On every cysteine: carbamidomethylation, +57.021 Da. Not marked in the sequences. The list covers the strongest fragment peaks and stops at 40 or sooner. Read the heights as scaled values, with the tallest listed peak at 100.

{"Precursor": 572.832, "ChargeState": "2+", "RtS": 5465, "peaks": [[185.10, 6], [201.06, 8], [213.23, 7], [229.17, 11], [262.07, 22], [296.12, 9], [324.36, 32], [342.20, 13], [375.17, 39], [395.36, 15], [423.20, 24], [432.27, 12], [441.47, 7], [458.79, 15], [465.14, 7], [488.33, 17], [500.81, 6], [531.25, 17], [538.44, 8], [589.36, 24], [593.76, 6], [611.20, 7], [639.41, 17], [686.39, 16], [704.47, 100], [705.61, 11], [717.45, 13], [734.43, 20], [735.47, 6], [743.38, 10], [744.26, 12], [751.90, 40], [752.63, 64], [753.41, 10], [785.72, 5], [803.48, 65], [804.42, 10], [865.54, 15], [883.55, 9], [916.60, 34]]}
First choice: EVIVDTLLSR
Match probability: 0.99
PTMs: none
Chemical formula: C50H89N13O17
Share of listed intensity explained: 60%
Bonds covered: 7 of 9
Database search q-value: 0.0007
Assigned peaks: 201.06 a2, 229.17 b2, 262.07 y2, 342.20 b3, 375.17 y3, 423.20 b4-H2O, 441.47 b4, 458.79 y8²⁺, 488.33 y4, 538.44 b5-H2O, 589.36 y5, 639.41 b6-H2O, 686.39 y6-H2O, 704.47 y6, 705.61 y6+i, 803.48 y7, 804.42 y7+i, 865.54 b8-H2O, 883.55 b8, 916.60 y8

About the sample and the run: The biological source of the sample is Gallus gallus. The study asks how the proteome of the hen egg vitelline membrane changes during 28 days of egg storage at 4 °C and at 20 °C. Membranes from freshly laid eggs and from stored eggs were pooled (six pools of four eggs per condition) and analysed by label-free GeLC-MS/MS in technical triplicate. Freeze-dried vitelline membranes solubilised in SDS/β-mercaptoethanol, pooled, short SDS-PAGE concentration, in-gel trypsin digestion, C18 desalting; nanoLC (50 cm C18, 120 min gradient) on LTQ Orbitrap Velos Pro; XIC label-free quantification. Sample details: strain: Lohmann Tradition laying hens; material: egg vitelline membrane; time: 28 days storage; treatment: storage at 4 °C. Cleavage enzyme: trypsin. Source instrument: LTQ Orbitrap Velos. Fragment masses are of low resolution, good to about 0.5 m/z.